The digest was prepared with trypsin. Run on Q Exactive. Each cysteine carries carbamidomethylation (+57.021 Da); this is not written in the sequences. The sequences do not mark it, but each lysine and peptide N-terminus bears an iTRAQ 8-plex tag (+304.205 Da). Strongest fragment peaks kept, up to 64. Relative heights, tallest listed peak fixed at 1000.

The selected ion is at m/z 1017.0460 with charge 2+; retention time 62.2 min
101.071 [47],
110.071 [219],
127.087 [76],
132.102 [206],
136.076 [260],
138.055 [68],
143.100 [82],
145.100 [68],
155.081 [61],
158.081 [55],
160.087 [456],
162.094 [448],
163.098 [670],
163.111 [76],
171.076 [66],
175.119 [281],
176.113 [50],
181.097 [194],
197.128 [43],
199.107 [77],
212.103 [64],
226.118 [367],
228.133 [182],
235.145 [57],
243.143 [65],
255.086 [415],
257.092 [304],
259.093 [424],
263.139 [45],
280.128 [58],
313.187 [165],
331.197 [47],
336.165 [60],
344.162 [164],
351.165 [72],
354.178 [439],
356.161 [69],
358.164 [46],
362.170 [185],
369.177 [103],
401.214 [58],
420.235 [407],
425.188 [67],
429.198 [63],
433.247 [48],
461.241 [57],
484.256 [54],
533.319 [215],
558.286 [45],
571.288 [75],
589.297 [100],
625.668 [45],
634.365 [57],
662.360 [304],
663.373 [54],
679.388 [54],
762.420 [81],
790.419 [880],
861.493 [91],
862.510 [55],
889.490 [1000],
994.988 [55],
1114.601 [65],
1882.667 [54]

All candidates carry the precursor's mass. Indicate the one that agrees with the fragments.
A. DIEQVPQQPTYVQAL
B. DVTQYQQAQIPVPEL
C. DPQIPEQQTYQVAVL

Best fit: A
Tally of matched b and y ions: 8 for A, 2 for B and 2 for C.

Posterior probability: 0.99
Fragment assignments: 101.071: immonium Q | 132.102: y1 | 136.076: immonium Y | 313.187: y3-H2O | 331.197: y3 | 362.170: internal PTY | 420.235: b1 | 533.319: b2 | 589.297: internal PTYVQ | 634.365: a3 | 662.360: b3 | 762.420: a4 | 790.419: b4 | 861.493: a5 | 889.490: b5 | 1114.601: b7